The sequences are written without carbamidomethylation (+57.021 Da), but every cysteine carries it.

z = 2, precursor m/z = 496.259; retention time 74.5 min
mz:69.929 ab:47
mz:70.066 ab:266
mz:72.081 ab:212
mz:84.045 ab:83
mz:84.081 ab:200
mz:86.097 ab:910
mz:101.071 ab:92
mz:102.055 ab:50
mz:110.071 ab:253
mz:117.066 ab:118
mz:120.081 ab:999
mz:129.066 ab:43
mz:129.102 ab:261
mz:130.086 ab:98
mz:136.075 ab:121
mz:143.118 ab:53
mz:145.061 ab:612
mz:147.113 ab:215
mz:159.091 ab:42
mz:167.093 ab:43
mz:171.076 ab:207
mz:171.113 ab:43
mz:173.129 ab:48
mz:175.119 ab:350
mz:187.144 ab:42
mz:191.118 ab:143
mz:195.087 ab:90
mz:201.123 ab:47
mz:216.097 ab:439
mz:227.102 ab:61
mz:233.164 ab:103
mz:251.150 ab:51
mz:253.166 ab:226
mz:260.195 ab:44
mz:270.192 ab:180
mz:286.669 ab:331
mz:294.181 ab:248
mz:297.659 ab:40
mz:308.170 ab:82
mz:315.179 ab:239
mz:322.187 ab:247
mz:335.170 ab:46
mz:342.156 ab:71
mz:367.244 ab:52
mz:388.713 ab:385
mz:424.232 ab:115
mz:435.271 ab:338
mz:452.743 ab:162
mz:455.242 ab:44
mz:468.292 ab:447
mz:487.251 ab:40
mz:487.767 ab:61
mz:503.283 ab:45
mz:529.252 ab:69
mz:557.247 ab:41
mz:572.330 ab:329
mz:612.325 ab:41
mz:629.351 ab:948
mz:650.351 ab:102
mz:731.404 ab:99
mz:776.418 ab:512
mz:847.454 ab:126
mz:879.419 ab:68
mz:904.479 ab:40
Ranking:
1) SGAFGHLFR, 99%
PTMs: none
Matched intensity: 67%
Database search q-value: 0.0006
Protein match: Tubulin beta-3 chain (Tubb3, Q9ERD7)
Order not shown by the fragments: none
Fragment annotation: 175.119 y1 | 322.187 y2 | 435.271 y3 | 572.330 y4 | 286.669 y4^2+ | 629.351 y5 | 315.179 y5^2+ | 776.418 y6 | 388.713 y6^2+ | 847.454 y7 | 424.232 y7^2+ | 904.479 y8 | 452.743 y8^2+ | 145.061 b2 | 216.097 b3 | 557.247 b6 | 612.325 y5-NH3 | 117.066 a2 | 529.252 a6 | 487.251 precursor-H2O^2+ | 101.071 GA-CO internal | 129.066 GA internal | 167.093 GH-CO internal | 195.087 GH internal | 251.150 HL internal | 308.170 GHL internal | 342.156 FGH internal | 455.242 FGHL internal | 86.097 imm. L/I | 110.071 imm. H | 120.081 imm. F

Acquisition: The sample comes from Mus musculus. Sample details: material: whole brain; genotype: wild type (Grb2 fl/fl control). The protease used was trypsin. Note that the data were acquired on Q Exactive Plus with HCD fragmentation.